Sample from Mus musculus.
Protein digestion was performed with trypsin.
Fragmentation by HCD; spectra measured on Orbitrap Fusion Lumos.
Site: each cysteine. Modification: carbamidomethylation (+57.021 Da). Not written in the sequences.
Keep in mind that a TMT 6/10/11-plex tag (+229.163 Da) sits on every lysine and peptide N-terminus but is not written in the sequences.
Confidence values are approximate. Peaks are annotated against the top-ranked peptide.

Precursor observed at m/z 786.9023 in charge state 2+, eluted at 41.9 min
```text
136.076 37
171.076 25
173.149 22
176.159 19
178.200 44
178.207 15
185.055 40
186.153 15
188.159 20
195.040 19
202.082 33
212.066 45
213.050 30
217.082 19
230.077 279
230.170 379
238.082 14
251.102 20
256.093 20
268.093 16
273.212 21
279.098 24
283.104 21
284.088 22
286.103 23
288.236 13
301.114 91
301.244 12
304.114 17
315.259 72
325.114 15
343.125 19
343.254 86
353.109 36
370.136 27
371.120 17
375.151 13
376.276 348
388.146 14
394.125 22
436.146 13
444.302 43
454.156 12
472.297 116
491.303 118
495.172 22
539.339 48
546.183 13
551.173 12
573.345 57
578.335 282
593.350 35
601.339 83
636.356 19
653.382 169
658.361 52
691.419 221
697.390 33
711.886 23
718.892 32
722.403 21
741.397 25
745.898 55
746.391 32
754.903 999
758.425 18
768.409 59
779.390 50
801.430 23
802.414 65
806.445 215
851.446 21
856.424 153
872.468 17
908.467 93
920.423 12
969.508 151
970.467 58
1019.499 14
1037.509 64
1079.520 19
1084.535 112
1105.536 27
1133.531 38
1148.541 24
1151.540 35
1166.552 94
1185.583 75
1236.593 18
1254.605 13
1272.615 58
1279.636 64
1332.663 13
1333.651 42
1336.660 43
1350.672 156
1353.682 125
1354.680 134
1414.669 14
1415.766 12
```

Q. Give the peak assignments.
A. 376.28 y1+ +K | 539.34 y2+ +Y | 653.38 y3+ +N | 768.41 y4+ +D | 343.25 b1+ +L | 472.30 b2+ +E | 601.34 b3+ +E | 658.36 b4+ +G | 920.42 b6+ +M(ox)D | 636.36 y3-NH3+ | 851.45 y5-CH4SO+ | 908.47 y6-CH4SO+ | 1037.51 y7-CH4SO+ | 1166.55 y8-CH4SO+ | 741.40 b5-CH4SO+ | 856.42 b6-CH4SO+ | 970.47 b7-CH4SO+ | 1133.53 b8-CH4SO+ | 315.26 a1+ | 444.30 a2+ | 573.35 a3+ | 754.90 prec-CH4SO++ | 136.08 imm. Y | 230.17 intact tag

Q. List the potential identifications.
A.
* LEEGM(ox)DNYK (confidence 99%)

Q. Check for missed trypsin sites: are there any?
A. None were missed.

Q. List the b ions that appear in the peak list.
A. b1, b2, b3, b4 and b6.

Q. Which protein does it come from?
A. Glutathione S-transferase omega-1 (Gsto1, O09131), residues 153 to 161.